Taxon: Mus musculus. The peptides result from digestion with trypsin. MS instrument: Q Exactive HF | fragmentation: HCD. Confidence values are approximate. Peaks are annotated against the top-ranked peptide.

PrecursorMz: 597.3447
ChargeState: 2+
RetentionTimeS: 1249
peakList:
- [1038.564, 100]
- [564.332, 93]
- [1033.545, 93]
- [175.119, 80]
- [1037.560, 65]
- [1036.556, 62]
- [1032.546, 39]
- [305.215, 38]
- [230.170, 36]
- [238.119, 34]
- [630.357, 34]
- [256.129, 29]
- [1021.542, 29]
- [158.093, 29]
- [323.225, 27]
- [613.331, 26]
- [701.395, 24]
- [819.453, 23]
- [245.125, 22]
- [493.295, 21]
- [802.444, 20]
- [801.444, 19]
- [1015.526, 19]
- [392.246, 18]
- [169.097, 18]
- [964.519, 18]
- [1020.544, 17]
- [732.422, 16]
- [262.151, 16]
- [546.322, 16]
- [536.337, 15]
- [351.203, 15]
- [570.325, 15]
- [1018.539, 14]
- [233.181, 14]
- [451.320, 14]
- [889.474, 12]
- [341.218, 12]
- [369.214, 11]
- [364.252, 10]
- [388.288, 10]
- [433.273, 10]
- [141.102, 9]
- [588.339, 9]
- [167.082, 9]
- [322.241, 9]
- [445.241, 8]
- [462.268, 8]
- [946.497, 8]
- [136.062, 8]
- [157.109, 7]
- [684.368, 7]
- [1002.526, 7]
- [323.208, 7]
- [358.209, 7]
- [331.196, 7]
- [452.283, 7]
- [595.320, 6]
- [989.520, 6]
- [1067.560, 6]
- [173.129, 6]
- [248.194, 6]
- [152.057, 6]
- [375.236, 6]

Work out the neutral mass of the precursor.
First m/z − 1.00728, then × 2: 1192.675 Da.

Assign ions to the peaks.
y1: 175.12
y2: 262.15
y3: 375.24
y4: 462.27
y6: 630.36
y7: 701.40
y7++: 351.20
y8: 802.44
b1: 392.25
b2: 493.30
b3: 564.33
b5: 732.42
b6: 819.45
y1-H2O: 157.11
y1-NH3: 158.09
y2-NH3: 245.13
y3-NH3: 358.21
y4-NH3: 445.24
y6-NH3: 613.33
y7-NH3: 684.37
b3-H2O: 546.32
b6-H2O: 801.44
a1: 364.25
a3: 536.34
precursor-H2O++: 588.34
internal PAS-H2O: 238.12
internal PAS: 256.13
internal PASL: 369.21
tag ion: 305.22

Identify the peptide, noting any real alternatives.
[+304.2071]-STAPASLSR 0.99